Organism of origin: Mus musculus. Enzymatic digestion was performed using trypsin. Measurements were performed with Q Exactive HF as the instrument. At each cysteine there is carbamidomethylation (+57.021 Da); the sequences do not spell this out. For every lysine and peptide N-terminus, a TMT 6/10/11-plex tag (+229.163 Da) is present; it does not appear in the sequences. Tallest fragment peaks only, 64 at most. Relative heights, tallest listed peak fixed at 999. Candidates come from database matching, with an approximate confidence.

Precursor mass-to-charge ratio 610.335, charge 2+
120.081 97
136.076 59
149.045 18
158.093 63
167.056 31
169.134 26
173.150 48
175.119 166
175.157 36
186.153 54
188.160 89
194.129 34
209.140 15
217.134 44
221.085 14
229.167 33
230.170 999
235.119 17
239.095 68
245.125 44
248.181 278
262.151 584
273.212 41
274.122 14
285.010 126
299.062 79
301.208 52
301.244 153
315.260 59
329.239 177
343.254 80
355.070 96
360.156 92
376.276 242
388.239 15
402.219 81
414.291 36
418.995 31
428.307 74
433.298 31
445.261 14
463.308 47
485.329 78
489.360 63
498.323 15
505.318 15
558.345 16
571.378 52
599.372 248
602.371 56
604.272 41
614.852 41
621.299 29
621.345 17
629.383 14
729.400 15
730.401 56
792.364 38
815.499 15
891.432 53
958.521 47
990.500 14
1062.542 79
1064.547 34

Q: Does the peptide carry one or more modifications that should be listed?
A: The answer is no.

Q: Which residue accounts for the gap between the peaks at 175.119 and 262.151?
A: Gap: 87.032 | Match: serine (S) | Residue mass: 87.032

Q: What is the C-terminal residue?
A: Residue: arginine (R).

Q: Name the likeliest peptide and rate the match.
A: VVGNPFDSR
Reliability: very strong

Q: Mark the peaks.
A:
| m/z | ion |
|---|---|
| 120.081 | F immonium |
| 158.093 | y1-NH3 |
| 175.119 | y1 |
| 230.170 | tag ion |
| 245.125 | y2-NH3 |
| 262.151 | y2 |
| 301.244 | a1 |
| 329.239 | b1 |
| 360.156 | y3-NH3 |
| 428.307 | b2 |
| 485.329 | b3 |
| 571.378 | a4 |
| 599.372 | b4 |
| 604.272 | y5-NH3 |
| 621.299 | y5 |
| 792.364 | y7 |
| 891.432 | y8 |
| 958.521 | b7 |

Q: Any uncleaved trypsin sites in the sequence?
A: None were missed.

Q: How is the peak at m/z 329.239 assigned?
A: What appears at m/z 329.239 is b1, namely the first residue (V), charge 1+.

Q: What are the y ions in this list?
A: y1, y2, y5, y7 and y8.

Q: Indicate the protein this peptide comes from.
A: Aldehyde dehydrogenase, mitochondrial (Aldh2, P47738), residues 349 to 357.